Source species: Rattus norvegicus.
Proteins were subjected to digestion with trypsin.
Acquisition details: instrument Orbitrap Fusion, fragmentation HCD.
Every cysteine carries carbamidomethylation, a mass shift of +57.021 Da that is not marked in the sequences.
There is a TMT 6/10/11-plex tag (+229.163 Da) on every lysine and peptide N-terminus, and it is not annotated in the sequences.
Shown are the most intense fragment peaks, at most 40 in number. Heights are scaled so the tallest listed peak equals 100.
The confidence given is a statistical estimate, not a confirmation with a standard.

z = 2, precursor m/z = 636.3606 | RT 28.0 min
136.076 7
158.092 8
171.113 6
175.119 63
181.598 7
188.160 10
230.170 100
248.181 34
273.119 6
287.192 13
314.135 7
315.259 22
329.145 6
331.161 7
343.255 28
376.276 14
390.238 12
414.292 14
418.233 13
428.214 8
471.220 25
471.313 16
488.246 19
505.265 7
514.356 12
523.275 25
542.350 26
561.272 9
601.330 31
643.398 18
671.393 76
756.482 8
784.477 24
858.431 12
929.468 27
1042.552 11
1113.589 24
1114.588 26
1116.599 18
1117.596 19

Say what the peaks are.
y1-NH3+ 158.092; y1+ 175.119; tag ion 230.170; y2-NH3+ 273.119; int(PTD) 314.135; a1+ 315.259; int(AGAE) 329.145; b1+ 343.255; b2+ 414.292; y4-NH3+ 471.220; b3+ 471.313; y4+ 488.246; a4+ 514.356; b4+ 542.350; y5+ 601.330; a5+ 643.398; b5+ 671.393; a6+ 756.482; b6+ 784.477; y8+ 858.431; y9+ 929.468

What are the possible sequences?
  LAGAELPTDR [firm]

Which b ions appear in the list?
b1, b2, b3, b4, b5 and b6.

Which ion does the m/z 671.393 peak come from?
m/z 671.393 is b5+: the first 5 residues (LAGAE), charge 1+.

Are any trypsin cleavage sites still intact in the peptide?
None.

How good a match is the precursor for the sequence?
The calculated value is m/z 636.3615, and the resulting error is -1.4 ppm.